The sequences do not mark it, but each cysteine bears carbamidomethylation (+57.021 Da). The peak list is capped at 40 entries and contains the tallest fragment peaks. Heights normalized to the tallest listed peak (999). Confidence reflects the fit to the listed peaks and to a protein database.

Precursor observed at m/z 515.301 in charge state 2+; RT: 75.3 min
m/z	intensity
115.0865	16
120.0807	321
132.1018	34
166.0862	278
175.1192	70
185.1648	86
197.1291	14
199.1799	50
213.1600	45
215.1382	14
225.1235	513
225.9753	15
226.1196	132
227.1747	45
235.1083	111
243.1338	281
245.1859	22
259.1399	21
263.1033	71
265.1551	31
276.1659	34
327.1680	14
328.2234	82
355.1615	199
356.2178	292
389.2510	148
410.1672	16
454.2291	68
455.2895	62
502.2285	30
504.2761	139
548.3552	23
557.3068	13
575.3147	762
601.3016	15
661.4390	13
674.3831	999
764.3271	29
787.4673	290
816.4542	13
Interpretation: [Acetyl]-SLLVADLTR (prob. 99%)
Mods: acetylation on the N-terminus
Explained intensity: 73%
Bond coverage: 7 of 8
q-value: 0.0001
Neutral mass: 1028.587 Da
Order not shown by the fragments: S1-L2
Ions assigned:
* 674.3831 = y6+
* 575.3147 = y5+
* 225.1235 = b2-H2O+
* 356.2178 = b3+
* 787.4673 = y7+
* 243.1338 = b2+
* 389.2510 = y3+
* 504.2761 = y4+
* 185.1648 = int. LV-CO
* 328.2234 = a3+
* 175.1192 = y1+
* 455.2895 = b4+
* 199.1799 = int. LL-CO
* 227.1747 = int. LL
* 213.1600 = int. LV
* 276.1659 = y2+
* 259.1399 = y2-NH3+
* 215.1382 = a2+
* 557.3068 = y5-H2O+

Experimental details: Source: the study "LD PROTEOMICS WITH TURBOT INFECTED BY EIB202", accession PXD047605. Biological source: Scophthalmus maximus. Recorded for this sample: material: liver lipid droplets; time: 48 hours post-injection; treatment: PBS injection (control). Enzyme: trypsin. Data were collected with HCD fragmentation on Q Exactive HF.